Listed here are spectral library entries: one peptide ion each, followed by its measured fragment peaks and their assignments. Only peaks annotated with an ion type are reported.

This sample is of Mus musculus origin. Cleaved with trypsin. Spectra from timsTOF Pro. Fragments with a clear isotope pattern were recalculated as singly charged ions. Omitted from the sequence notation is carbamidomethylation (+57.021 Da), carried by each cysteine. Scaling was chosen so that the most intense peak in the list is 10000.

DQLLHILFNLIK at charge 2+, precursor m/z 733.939
1466.8695   10000 "p",
997.6154   2185 "y8",
1094.5973   1420 "b9",
357.1761   1346 "b3",
860.5588   1202 "y7",
747.4757   981 "y6",
607.3165   911 "b5",
720.4027   893 "b6",
980.5564   786 "b8",
1110.7025   754 "y9",
1223.7825   721 "y10",
244.0924   684 "b2",
1207.6805   654 "b10",
1351.8440   602 "y11",
579.3210   417 "a5",
1334.8265   389 "y11-NH3",
470.2625   374 "b4",
487.3221   362 "y4",
833.4847   297 "b7",
364.2326   292 "internal-LLH",
1179.6851   191 "a10",
692.4070   186 "a6",
373.2795   145 "y3",
260.1962   127 "y2",
1077.5746   112 "b9-NH3"
Confidence: 0.99

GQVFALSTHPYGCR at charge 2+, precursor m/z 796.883
1592.7593   10000 "p",
652.2836   1887 "y5",
977.4249   1252 "y8",
1308.6099   1096 "y11",
789.3417   869 "y6",
1407.6783   670 "y12",
1090.5088   641 "y9",
890.3923   575 "y7",
285.1548   471 "b3",
503.2599   385 "b5",
1161.5443   350 "y10",
616.3428   213 "b6",
432.2242   209 "b4",
913.4838   153 "a9",
941.4837   130 "b9",
772.3116   119 "y6-NH3",
960.4019   109 "y8-NH3"
Confidence: 0.99

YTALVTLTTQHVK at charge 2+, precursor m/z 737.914
927.5245   10000 "y8",
1026.5920   5610 "y9",
713.3922   3857 "y6",
318.1435   3447 "b3-H2O",
826.4769   3096 "y7",
1474.8235   2507 "p",
336.1548   1926 "b3",
1210.7157   1913 "y11",
449.2392   1842 "b4",
612.3431   1798 "y5",
1139.6783   1628 "y10",
421.2439   1506 "a4",
511.2987   889 "y4",
1311.7585   833 "y12",
548.3076   784 "b5",
247.1071   752 "b2-H2O",
383.2397   701 "y3",
520.3116   656 "a5",
265.1189   621 "b2",
237.1226   461 "a2",
286.1742   453 "internal-TAL",
631.3453   404 "b6-H2O",
431.2285   396 "b4-H2O",
385.2446   374 "internal-TALV",
909.5134   293 "y8-H2O",
1192.7021   288 "y11-H2O"
Confidence: 0.99

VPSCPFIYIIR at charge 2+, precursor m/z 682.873
1364.7322   10000 "p",
1265.6680   8970 "y10",
921.5545   7856 "y7",
1081.5771   2256 "y8",
1168.6176   2179 "y9",
327.1101   1443 "internal-PSC-H2O",
444.1904   1068 "b4",
564.3483   1058 "y4",
461.2782   1011 "y7²⁺",
824.5026   830 "y6",
401.2883   765 "y3",
345.1209   487 "internal-PSC",
964.4562   403 "b8"
Confidence: 0.99